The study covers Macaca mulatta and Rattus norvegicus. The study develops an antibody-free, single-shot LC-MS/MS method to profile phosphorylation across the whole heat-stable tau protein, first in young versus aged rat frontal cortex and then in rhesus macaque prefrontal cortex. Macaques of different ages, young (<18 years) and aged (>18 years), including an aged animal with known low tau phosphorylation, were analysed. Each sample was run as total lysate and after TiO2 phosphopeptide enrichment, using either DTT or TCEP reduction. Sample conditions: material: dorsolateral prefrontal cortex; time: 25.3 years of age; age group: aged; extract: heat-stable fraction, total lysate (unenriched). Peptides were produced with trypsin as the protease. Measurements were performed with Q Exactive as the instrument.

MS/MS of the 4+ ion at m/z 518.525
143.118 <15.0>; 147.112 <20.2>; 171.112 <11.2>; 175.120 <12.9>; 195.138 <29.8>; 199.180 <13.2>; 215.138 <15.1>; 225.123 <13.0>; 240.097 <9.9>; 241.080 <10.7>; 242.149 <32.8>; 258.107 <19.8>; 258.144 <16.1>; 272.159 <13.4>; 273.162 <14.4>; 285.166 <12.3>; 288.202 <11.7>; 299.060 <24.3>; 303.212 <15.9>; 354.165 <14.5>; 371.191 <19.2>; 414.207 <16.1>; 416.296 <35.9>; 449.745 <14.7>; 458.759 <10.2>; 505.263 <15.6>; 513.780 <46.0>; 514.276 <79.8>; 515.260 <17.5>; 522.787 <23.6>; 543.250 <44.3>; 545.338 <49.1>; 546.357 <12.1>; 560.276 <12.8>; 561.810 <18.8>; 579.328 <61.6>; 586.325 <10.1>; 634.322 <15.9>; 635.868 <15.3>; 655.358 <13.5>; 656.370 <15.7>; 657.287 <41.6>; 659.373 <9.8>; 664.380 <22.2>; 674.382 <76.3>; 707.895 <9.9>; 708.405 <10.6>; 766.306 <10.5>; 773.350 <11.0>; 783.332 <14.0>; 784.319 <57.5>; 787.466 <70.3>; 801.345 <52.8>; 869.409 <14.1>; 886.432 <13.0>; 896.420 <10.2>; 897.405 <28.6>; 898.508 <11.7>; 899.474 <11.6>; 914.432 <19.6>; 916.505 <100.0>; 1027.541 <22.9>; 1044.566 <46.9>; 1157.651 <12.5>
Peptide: GAREENSGLLQELEELRK 0.99
Monoisotopic mass: 2070.0705 Da; Matched intensity: 72%; Backbone bonds with an ion: 15 of 17; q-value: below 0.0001
Labelled peaks: 143.118: int(GL-28) | 147.112: y1 | 171.112: int(GL) | 240.097: int(QE-18) | 242.149: int(LQ) | 258.107: int(QE) | 258.144: int(SGL) | 285.166: b3 | 303.212: y2 | 371.191: int(LQE) | 414.207: b4 | 416.296: y3 | 458.759: y7(2+) | 513.780: y8-18(2+) | 522.787: y8(2+) | 543.250: b5 | 545.338: y4 | 579.328: y9(2+) | 635.868: y10(2+) | 656.370: y5-18 | 657.287: b6 | 664.380: y11(2+) | 674.382: y5 | 707.895: y12(2+) | 773.350: a8 | 783.332: b8-18 | 784.319: b8-17 | 787.466: y6 | 801.345: b8 | 886.432: a9 | 896.420: b9-18 | 897.405: b9-17 | 899.474: y7-17 | 914.432: b9 | 916.505: y7 | 1027.541: y8-17 | 1044.566: y8 | 1157.651: y9